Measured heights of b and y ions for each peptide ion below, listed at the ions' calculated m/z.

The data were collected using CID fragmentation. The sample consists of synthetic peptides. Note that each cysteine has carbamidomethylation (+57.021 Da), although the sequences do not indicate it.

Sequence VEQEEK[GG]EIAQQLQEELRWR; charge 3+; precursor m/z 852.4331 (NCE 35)
[315.695,2%][y4++] [357.177,2%][b3] [361.198,1%][y2] [380.217,1%][y5++] [444.738,1%][y6++] [486.219,2%][b4] [508.767,2%][y7++] [565.309,3%][y8++] [615.262,1%][b5] [629.339,6%][y9++]
[630.383,3%][y4] [693.368,8%][y10++] [713.844,2%][b11++] [728.886,38%][y11++] [759.426,2%][y5] [770.386,100%][b12++] [785.428,28%][y12++] [834.415,4%][b13++] [963.458,2%][b15++] [971.019,16%][y14++]
[986.443,2%][b7] [1035.540,18%][y15++] [1100.061,24%][y16++] [1129.611,1%][y8] [1164.091,29%][y17++] [1170.564,1%][b9] [1228.612,3%][y18++]

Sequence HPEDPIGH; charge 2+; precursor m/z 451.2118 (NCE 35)
[156.077,26%][y1] [213.098,25%][y2] [235.119,35%][b2] [240.098,5%][b4++] [269.635,1%][y5++] [288.624,3%][b5++] [326.182,2%][y3] [364.162,3%][b3] [373.677,10%][b7++] [382.682,100%][y7++]
[423.235,99%][y4] [479.188,40%][b4] [538.262,10%][y5] [576.241,4%][b5] [667.305,20%][y6] [689.325,19%][b6] [746.347,28%][b7] [764.357,45%][y7]

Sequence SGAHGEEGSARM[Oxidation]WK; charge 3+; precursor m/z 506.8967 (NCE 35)
[353.157,23%][b4] [354.187,9%][y5++] [406.662,9%][b9++] [426.213,50%][y7++] [480.228,68%][y3] [490.735,45%][y8++] [520.231,5%][b11++] [539.221,14%][b6] [555.256,14%][y9++] [583.767,100%][y10++]
[593.749,14%][b12++] [636.329,5%][y4] [652.296,77%][y11++] [668.263,27%][b7] [686.789,18%][b13++] [687.815,32%][y12++] [716.325,9%][y13++]

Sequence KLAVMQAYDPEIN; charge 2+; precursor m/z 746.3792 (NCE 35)
[242.186,2%][b2] [246.145,3%][y2] [313.223,2%][b3] [371.718,2%][b7++] [375.187,4%][y3] [412.292,19%][b4] [453.249,1%][b8++] [472.240,35%][y4] [510.763,2%][b9++] [543.332,20%][b5]
[559.289,3%][b10++] [587.267,19%][y5] [623.810,21%][b11++] [671.391,32%][b6] [680.352,100%][b12++] [821.368,8%][y7] [905.491,46%][b8] [949.426,7%][y8] [1020.518,91%][b9] [1080.467,7%][y9]
[1117.571,4%][b10] [1179.535,2%][y10] [1246.614,27%][b11] [1250.572,4%][y11] [1359.698,3%][b12] [1363.656,1%][y12]

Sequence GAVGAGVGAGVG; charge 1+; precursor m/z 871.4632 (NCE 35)
[285.156,1%][b4] [356.193,2%][b5] [413.214,4%][b6] [459.256,4%][y6] [512.283,11%][b7] [516.278,8%][y7] [569.304,9%][b8] [587.315,3%][y8] [640.341,18%][b9] [644.336,11%][y9]
[697.363,20%][b10] [743.405,4%][y10] [796.431,100%][b11]

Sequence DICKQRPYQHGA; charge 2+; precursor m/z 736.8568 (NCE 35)
[284.135,6%][y3] [336.659,1%][y6++] [389.149,3%][b3] [412.194,2%][y4] [517.244,2%][b4] [542.786,4%][y9++] [575.257,5%][y5] [595.293,5%][b9++] [622.801,30%][y10++] [645.302,6%][b5]
[663.822,100%][b10++] [672.310,32%][y6] [679.343,70%][y11++] [692.333,53%][b11++] [801.404,32%][b6] [828.411,17%][y7] [956.470,20%][y8] [1061.520,6%][b8] [1084.565,8%][y9] [1189.578,28%][b9]
[1244.595,2%][y10]

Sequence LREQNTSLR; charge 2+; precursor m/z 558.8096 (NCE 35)
[175.119,44%][y1] [270.192,13%][b2] [288.203,23%][y2] [295.666,4%][y5++] [321.172,19%][b5++] [359.696,8%][y6++] [371.696,19%][b6++] [375.235,21%][y3] [399.235,20%][b3] [415.212,8%][b7++]
[424.217,5%][y7++] [476.283,35%][y4] [502.268,20%][y8++] [527.294,100%][b4] [590.326,27%][y5] [641.337,20%][b5] [718.384,44%][y6] [742.384,16%][b6] [829.416,41%][b7] [847.427,76%][y7]
[942.500,69%][b8]

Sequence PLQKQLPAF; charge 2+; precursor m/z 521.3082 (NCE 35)
[166.086,3%][y1] [211.144,14%][b2] [237.123,4%][y2] [334.176,67%][y3] [339.203,16%][b3] [354.724,2%][b6++] [403.250,12%][b7++] [416.240,8%][y7++] [438.769,61%][b8++] [447.260,23%][y4]
[467.298,7%][b4] [472.782,9%][y8++] [575.319,3%][y5] [595.356,8%][b5] [703.414,22%][y6] [708.440,100%][b6] [805.493,3%][b7] [831.472,46%][y7] [876.530,9%][b8] [944.556,8%][y8]

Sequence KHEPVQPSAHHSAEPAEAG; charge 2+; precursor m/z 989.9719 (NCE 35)
[395.204,10%][b3] [444.209,37%][y5] [573.251,7%][y6] [591.325,10%][b5] [668.331,1%][b12++] [694.813,3%][y14++] [703.850,8%][b13++] [719.383,30%][b6] [731.321,3%][y8] [768.371,34%][b14++]
[792.874,9%][y16++] [816.898,14%][b15++] [852.416,34%][b16++] [857.395,10%][y17++] [868.380,27%][y9] [903.468,6%][b8] [916.937,100%][b17++] [925.924,97%][y18++] [952.456,82%][b18++] [974.505,11%][b9]
[1005.438,11%][y10] [1076.476,5%][y11] [1111.564,30%][b10] [1163.508,3%][y12] [1248.623,26%][b11] [1260.560,77%][y13] [1335.655,11%][b12] [1388.619,5%][y14] [1406.692,15%][b13] [1487.687,2%][y15]
[1535.735,73%][b14] [1584.740,70%][y16] [1713.783,10%][y17]

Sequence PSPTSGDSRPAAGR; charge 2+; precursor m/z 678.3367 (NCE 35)
[232.140,1%][y2] [303.178,1%][y3] [357.704,29%][y7++] [374.215,1%][y4] [383.193,2%][b4] [443.728,1%][y9++] [470.225,2%][b5] [471.267,38%][y5] [487.244,2%][y10++] [491.733,1%][b10++]
[527.246,2%][b6] [537.768,2%][y11++] [586.294,48%][y12++] [591.281,2%][b13++] [627.369,2%][y6] [629.810,15%][y13++] [642.273,59%][b7] [714.401,100%][y7] [829.427,1%][y8] [885.406,16%][b9]
[886.449,6%][y9] [973.481,1%][y10] [1053.496,1%][b11] [1181.555,8%][b13]

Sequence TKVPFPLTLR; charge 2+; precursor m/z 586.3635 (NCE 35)
[230.150,22%][b2] [329.218,36%][b3] [422.258,2%][y7++] [471.792,11%][y8++] [573.340,2%][b5] [599.388,4%][y5] [746.456,2%][y6] [843.509,100%][y7] [942.577,20%][y8]

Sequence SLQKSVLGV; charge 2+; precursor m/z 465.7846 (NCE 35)
[175.108,26%][y2] [201.123,32%][b2] [229.142,6%][b4++] [288.192,20%][y3] [329.182,8%][b3] [365.727,59%][y7++] [378.734,1%][b7++] [387.260,3%][y4] [407.245,21%][b8++] [422.269,6%][y8++]
[457.277,33%][b4] [474.292,5%][y5] [544.309,2%][b5] [602.387,33%][y6] [643.377,20%][b6] [730.446,100%][y7] [756.461,68%][b7] [813.483,18%][b8]